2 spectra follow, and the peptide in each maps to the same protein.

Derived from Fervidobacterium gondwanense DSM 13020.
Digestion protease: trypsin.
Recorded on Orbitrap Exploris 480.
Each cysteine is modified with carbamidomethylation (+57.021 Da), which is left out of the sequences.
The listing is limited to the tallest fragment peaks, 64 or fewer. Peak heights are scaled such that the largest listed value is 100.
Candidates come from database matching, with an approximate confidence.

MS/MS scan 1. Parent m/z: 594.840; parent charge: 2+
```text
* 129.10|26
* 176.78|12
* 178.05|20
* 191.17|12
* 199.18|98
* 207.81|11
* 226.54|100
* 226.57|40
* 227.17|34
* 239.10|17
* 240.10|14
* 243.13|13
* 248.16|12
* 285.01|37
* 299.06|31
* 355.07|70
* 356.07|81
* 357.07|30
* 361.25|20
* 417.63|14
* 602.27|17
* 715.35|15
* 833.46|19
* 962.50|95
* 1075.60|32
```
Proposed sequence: ILEETLELTK
Certainty: 99%
Peaks accounted for: 129.10 y1-H2O; 199.18 a2; 227.17 b2; 248.16 y2; 361.25 y3; 833.46 y7; 962.50 y8; 1075.60 y9

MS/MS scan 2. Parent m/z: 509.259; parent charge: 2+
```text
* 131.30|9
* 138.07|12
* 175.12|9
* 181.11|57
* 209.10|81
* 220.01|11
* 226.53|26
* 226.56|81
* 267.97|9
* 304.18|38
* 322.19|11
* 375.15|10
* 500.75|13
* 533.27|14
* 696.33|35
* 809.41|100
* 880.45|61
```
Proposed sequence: HALYGEATR
Certainty: 99%
Peaks accounted for: 175.12 y1; 181.11 a2; 209.10 b2; 304.18 b3-H2O; 322.19 b3; 533.27 y5; 696.33 y6; 809.41 y7; 880.45 y8

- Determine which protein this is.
  L-aspartate aminotransferase apoenzyme (SAMN02745226_00814, A0A1M7SE38).

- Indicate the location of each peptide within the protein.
  ILEETLELTK (38-47), HALYGEATR (265-273).

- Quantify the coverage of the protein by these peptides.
  Coverage = 19/380 residues = 5%.